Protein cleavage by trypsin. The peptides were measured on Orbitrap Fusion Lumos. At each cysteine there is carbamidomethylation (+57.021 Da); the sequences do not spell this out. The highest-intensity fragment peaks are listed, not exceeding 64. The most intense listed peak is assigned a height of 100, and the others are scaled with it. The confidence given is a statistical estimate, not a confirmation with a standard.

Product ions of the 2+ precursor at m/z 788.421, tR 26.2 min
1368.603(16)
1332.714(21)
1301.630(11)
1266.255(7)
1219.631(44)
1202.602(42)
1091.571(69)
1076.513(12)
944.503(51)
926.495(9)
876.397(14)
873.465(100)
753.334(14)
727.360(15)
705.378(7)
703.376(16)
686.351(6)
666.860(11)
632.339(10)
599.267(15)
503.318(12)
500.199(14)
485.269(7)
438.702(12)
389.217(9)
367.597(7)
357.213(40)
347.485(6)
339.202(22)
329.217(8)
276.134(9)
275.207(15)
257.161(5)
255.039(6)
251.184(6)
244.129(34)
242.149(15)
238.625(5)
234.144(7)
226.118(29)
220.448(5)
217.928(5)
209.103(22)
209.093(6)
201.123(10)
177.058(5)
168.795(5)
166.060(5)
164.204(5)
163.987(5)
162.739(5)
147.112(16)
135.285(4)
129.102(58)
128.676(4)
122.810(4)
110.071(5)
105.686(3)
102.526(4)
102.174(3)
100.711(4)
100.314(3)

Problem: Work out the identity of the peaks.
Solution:
y1 +K: 147.112
y2 +K: 275.207
y4 +EV: 503.318
y6 +SD: 705.378
y8 +PA: 873.465
y9 +A: 944.503
y10 +F: 1091.571
y11 +Q: 1219.631
y12 +I: 1332.714
y12^2+: 666.860
b2 +DK: 244.129
b3 +I: 357.213
b4 +Q: 485.269
b5 +F: 632.339
b6 +A: 703.376
b12: 1301.630
y1-H2O: 129.102
y9-H2O: 926.495
y11-NH3: 1202.602
b2-H2O: 226.118
b3-H2O: 339.202
b6-NH3: 686.351
a3: 329.217
int(IQ): 242.149
int(QF): 276.134
int(IQF): 389.217
int(PASDE): 500.199
int(PASDEV): 599.267

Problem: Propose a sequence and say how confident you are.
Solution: DKIQFAPASDEVKK, confident

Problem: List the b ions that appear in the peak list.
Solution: b2, b3, b4, b5, b6 and b12.

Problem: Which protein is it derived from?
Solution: TonB-dependent receptor (CTM46_01515, A0A2D3LI43), residues 624 to 637 (other genes whose proteins hold it: 11).

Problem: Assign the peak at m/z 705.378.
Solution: Identity of m/z 705.378: y6 - the last 6 residues (SDEVKK), charge 1+.